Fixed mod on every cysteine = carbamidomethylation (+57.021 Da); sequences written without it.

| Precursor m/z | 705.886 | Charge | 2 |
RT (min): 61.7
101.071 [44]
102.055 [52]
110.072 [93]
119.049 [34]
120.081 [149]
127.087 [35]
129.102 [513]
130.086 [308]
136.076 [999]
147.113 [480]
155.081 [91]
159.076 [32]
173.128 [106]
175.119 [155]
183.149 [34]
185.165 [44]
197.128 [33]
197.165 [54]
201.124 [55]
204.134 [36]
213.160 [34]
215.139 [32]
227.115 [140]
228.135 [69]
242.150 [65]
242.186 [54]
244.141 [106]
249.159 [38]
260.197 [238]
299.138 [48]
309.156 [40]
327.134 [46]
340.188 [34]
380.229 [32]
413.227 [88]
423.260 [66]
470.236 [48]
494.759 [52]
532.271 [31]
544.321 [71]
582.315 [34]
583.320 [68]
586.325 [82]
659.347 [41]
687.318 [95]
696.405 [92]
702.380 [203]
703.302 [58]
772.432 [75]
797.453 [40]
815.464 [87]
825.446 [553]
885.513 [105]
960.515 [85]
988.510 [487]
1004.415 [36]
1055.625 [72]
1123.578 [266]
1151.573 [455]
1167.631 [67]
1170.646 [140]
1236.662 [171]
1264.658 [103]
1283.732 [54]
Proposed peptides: {"SRPELLEYYIK": "99%"}
Calculated mass: 1409.7555 Da | Intensity explained: 71% | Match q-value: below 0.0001 | Protein's organism: Homo sapiens | Observed mass: 1409.757 Da | Order not fixed by the main ion series: S1-R2, P3-E4
Matched peaks: 147.113 (y1), 260.197 (y2), 423.260 (y3), 586.325 (y4), 1167.631 (y9), 244.141 (b2), 470.236 (b4), 583.320 (b5), 696.405 (b6), 825.446 (b7), 413.227 (b7(2+)), 988.510 (b8), 494.759 (b8(2+)), 1151.573 (b9), 1264.658 (b10), 129.102 (y1-H2O), 130.086 (y1-NH3), 242.186 (y2-H2O), 227.115 (b2-NH3), 797.453 (a7), 960.515 (a8), 1123.578 (a9), 1236.662 (a10), 299.138 (internal YY-CO), 327.134 (internal YY), 340.188 (internal PEL), 582.315 (internal PELLE), 102.055 (imm(E)), 136.076 (imm(Y))

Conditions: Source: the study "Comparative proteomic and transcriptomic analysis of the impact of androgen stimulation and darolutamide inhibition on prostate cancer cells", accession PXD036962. Material from Homo sapiens was analysed. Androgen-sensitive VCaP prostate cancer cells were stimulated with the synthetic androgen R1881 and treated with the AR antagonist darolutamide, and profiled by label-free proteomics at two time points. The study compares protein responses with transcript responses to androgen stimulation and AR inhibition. Recorded for this sample: strain: VCaP; material: prostate cancer cell line. The digesting enzyme was trypsin. Fragment spectra were generated by HCD and measured on Q Exactive Plus.